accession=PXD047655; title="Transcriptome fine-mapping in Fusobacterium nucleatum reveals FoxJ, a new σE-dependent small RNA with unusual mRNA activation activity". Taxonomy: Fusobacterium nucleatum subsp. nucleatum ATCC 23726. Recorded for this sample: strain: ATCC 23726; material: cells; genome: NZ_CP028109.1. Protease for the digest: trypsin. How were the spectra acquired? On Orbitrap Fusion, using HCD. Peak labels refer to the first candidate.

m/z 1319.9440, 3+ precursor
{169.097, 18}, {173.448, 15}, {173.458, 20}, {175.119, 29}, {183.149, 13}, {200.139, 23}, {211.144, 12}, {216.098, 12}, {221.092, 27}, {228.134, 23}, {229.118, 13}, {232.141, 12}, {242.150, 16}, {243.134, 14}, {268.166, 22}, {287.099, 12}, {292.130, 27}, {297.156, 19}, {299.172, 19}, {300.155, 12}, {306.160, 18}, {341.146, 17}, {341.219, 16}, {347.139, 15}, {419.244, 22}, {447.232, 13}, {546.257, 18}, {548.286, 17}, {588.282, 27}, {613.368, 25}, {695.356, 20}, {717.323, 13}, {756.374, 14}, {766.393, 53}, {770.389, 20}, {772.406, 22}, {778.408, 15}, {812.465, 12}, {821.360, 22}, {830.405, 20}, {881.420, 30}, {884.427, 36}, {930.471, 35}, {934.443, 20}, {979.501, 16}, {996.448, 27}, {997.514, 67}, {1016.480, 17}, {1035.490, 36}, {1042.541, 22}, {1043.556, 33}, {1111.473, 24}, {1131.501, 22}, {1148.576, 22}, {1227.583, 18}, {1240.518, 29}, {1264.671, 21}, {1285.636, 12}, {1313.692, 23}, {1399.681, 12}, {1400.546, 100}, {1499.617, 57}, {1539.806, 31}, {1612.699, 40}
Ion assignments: -
Ranking: no peptide assigned
Precursor neutral mass: 3956.810 Da